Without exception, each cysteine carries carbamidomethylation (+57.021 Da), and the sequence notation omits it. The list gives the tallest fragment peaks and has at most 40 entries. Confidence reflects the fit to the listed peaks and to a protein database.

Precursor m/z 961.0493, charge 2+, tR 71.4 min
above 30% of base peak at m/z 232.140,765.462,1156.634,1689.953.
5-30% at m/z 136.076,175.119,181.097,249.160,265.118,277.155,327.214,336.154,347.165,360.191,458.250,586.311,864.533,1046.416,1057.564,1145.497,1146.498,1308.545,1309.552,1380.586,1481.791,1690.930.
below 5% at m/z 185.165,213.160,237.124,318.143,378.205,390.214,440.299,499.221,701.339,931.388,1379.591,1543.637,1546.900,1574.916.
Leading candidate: IGRLPIDVPAGVTVSVDGR
How sure: 0.90
Modified residues: none | Formula: C84H145N25O26 | Monoisotopic mass: 1920.0793 Da | Explained intensity: 60% | Bonds covered: 7 of 18 | Protein match: Large ribosomal subunit protein uL6 (rplF, A0AAD3X3L4) | Observed mass: 1920.084 Da | Residues the ladder does not order: I1-R3, P5-D7, P9-V16
Labelled peaks:
* 175.119 = y1
* 232.140 = y2
* 327.214 = b3
* 347.165 = y3
* 440.299 = b4
* 765.462 = b7
* 864.533 = b8
* 1057.564 = y11
* 1156.634 = y12
* 1481.791 = y15
* 1574.916 = b16
* 1689.953 = b17

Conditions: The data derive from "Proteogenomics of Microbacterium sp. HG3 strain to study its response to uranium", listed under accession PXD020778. Sample source (organism): Microbacterium sp. Sample conditions: strain: HG3. Proteins were digested with trypsin. MS/MS acquired on Q Exactive HF.